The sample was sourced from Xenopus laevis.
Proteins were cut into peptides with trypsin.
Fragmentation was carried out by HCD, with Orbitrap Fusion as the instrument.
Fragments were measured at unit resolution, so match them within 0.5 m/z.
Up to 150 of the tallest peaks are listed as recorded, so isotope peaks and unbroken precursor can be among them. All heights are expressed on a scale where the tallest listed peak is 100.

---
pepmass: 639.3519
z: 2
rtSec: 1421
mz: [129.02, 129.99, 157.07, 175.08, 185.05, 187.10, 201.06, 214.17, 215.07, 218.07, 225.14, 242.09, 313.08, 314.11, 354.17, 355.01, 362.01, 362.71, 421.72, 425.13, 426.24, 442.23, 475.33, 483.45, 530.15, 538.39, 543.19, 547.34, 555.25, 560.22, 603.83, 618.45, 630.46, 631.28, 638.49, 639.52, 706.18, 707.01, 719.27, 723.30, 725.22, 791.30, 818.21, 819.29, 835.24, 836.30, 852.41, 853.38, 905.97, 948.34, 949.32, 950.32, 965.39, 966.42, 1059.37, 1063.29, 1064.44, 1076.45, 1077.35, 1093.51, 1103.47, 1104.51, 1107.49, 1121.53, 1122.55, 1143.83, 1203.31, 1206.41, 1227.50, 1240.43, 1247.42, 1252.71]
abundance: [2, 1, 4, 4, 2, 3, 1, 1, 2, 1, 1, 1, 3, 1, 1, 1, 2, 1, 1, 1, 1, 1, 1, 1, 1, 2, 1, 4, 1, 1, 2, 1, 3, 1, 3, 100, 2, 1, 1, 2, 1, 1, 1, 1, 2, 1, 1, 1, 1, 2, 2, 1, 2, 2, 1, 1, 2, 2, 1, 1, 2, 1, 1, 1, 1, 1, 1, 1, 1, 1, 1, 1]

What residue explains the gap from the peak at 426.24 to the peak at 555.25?
Gap 129.01: glutamate (E), residue mass 129.04.

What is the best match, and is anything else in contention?
AIQLEYTGARR
Match probability: 99%

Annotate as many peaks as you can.
175.08 y1, 157.07 a2, 547.34 y9^2+, 313.08 b3, 630.46 precursor-18^2+, 185.05 b2, 723.30 y6, 965.39 y8, 1103.47 b10, 603.83 y10^2+, 852.41 y7, 1104.51 b10 isotope, 560.22 y5, 555.25 b5, 426.24 b4, 791.30 a7, 853.38 y7 isotope, 483.45 y8^2+, 442.23 y4-17, 1093.51 y9, 1206.41 y10